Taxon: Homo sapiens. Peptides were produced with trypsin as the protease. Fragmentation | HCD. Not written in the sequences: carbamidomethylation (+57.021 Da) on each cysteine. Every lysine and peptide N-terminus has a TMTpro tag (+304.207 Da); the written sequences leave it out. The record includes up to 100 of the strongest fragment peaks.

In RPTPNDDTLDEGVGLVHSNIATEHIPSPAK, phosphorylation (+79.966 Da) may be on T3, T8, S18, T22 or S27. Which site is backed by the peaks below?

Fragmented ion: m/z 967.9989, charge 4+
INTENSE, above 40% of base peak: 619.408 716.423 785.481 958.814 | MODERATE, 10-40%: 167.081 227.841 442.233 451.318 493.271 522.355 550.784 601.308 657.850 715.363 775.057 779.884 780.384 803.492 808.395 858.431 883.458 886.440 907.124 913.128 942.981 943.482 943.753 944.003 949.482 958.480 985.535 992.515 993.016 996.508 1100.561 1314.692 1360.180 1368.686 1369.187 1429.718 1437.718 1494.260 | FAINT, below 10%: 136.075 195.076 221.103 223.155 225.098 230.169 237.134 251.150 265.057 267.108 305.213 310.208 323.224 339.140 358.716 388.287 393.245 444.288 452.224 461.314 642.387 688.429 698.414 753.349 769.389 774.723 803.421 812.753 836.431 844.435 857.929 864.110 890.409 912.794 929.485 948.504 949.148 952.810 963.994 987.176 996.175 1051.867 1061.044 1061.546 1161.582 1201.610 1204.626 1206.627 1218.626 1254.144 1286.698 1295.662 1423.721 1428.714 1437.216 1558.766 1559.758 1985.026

Judged by y5++ at 442.233, y5 at 883.458 and b24+++ at 958.480, the fit is to S27 and not to T22. The fragment evidence, y5++ at 442.233, y5 at 883.458 and b24+++ at 958.480, agrees with S27 but not with S18. S27 fits b10++ at 715.363, y5 at 883.458 and b10 at 1429.718; the alternative, T8, fails to. It sits on S27: RPTPNDDTLDEGVGLVHSNIATEHIPS[+79.9663]PAK.

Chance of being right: 99%
Peaks accounted for: {"785.481": "y5-H3PO4", "619.408": "y3", "451.318": "y1", "715.363": "b10++", "883.458": "y5", "1369.187": "b23++ isotope", "550.784": "b7++", "1429.718": "b10", "943.482": "y14++", "1100.561": "b7", "442.233": "y5++", "993.016": "y15++", "886.440": "b14++", "985.535": "b6", "522.355": "y2", "493.271": "b6++", "808.395": "b12++", "958.480": "b24+++", "780.384": "b11++ isotope", "942.981": "b15++", "1314.692": "b9", "657.850": "b9++", "858.431": "b13++ isotope", "601.308": "b8++", "1368.686": "b23++", "775.057": "b19+++ isotope", "1360.180": "b23-NH3++", "779.884": "b11++", "992.515": "b16++", "393.245": "y5-H3PO4++", "461.314": "b1", "688.429": "y4-H3PO4", "857.929": "b13++", "305.213": "tag ion", "1061.546": "b17++ isotope", "223.155": "internal HI-CO", "1286.698": "a9", "265.057": "internal PS[+79.9663]", "225.098": "internal HS", "912.794": "b23+++", "339.140": "internal HSN", "1559.758": "b11 isotope", "1161.582": "b19++", "1437.216": "b24++", "1985.026": "y15", "1061.044": "b17++", "310.208": "y3++", "642.387": "b3-NH3", "1558.766": "b11", "774.723": "b19+++", "1201.610": "b8", "267.108": "internal EH", "452.224": "internal HSNI", "1295.662": "b22-NH3++", "251.150": "internal HI", "237.134": "internal VH", "996.175": "b25+++", "1428.714": "b24-NH3++"}